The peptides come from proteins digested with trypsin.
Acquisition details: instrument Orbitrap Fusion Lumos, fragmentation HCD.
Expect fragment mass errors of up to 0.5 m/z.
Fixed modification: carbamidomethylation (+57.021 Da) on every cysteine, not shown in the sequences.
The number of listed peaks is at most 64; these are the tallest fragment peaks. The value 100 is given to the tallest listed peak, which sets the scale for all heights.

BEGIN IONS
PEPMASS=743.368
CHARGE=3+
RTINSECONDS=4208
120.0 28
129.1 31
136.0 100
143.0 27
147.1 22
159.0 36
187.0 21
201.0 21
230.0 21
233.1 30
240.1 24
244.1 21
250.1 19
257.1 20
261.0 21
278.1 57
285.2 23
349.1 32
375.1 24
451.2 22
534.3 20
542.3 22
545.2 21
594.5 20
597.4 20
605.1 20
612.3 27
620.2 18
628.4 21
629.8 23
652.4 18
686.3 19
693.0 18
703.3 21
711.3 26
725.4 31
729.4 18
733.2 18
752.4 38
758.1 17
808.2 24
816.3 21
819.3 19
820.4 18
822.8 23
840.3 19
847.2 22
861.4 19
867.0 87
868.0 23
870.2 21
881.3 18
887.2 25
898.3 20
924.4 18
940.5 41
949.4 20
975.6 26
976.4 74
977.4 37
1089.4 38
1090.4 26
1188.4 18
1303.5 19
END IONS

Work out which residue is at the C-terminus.
Arginine, symbol R.

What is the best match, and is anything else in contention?
YNAFTQSIDVIENKDDLSR (firm)

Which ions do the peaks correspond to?
120.0  imm(F)
136.0  imm(Y)
244.1  y2-H2O
250.1  a2
261.0  b2-NH3
278.1  b2
349.1  b3
375.1  y3
545.2  y9++
605.1  y5
652.4  y11++
725.4  b6
733.2  y6
752.4  y13++
816.3  y14++
847.2  y7
867.0  y15++
870.2  b15++
940.5  y16++
976.4  y8
977.4  y8 isotope
1089.4  y9
1090.4  y9 isotope
1188.4  y10
1303.5  y11

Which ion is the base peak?
The peak at m/z 136.0 is the ion imm(Y), which here means the immonium ion of tyrosine.

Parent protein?
phenylalanine 4-monooxygenase (A0A913X3U7), residues 398 to 416.